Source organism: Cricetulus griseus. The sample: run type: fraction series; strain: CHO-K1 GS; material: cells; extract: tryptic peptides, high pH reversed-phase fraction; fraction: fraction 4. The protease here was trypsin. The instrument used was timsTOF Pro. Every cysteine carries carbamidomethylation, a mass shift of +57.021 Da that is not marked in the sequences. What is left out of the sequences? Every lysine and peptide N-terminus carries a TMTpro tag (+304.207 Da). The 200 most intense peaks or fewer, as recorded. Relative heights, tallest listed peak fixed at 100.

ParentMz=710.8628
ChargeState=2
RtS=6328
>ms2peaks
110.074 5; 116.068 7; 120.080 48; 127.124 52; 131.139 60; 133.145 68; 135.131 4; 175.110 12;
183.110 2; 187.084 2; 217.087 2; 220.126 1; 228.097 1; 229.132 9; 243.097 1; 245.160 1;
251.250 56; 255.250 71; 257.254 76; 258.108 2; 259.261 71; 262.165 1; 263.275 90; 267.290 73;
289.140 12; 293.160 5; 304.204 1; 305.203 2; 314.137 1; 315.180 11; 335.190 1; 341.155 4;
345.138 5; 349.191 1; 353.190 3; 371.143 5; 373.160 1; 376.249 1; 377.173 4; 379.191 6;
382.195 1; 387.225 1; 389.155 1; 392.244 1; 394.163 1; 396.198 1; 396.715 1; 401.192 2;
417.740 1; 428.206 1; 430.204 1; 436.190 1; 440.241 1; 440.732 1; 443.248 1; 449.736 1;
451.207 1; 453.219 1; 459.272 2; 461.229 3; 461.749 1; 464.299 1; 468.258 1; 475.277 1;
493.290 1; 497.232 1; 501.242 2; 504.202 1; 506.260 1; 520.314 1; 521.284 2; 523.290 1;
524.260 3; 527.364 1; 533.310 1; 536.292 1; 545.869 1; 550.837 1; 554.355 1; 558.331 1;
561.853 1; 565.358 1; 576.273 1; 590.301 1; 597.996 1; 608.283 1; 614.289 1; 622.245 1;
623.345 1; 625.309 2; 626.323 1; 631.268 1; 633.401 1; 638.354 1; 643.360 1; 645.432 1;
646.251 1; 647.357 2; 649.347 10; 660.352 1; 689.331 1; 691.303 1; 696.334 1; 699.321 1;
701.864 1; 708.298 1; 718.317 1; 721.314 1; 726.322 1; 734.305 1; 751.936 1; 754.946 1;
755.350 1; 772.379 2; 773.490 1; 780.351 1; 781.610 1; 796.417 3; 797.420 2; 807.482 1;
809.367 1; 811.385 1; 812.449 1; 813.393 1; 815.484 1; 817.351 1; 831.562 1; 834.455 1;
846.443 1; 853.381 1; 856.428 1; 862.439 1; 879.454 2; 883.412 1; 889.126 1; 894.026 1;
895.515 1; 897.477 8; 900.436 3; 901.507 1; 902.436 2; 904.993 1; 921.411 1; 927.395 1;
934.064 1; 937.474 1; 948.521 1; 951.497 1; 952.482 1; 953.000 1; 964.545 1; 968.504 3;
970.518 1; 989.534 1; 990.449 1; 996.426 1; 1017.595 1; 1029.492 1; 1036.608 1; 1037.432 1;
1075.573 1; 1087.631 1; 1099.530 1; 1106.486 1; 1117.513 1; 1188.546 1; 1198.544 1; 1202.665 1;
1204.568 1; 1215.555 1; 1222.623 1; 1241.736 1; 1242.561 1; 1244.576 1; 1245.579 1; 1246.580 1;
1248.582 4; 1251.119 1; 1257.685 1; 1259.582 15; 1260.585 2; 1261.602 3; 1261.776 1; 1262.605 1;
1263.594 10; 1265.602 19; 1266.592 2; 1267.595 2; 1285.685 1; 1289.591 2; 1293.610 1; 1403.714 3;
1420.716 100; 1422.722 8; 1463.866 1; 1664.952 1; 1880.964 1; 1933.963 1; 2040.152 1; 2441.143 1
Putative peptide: SEQFTAMFR, 0.80
Neutral mass: 1419.711 Da
Annotation: 1420.72 -> prec; 133.15 -> reporter ion; 131.14 -> reporter ion; 127.12 -> reporter ion; 120.08 -> imm F; 649.35 -> b3; 897.48 -> b5; 796.42 -> b4; 900.44 -> y7; 524.26 -> y4; 968.50 -> b6; 772.38 -> y6; 797.42 -> b4 iso1; 879.45 -> b5-H2O; 625.31 -> y5; 521.28 -> b2; 1029.49 -> y8; 392.24 -> b1; 453.22 -> y3; 883.41 -> y7-NH3; 701.86 -> prec-H2O 2+; 755.35 -> y6-NH3; 1099.53 -> b7; 493.29 -> a2; 608.28 -> y5-NH3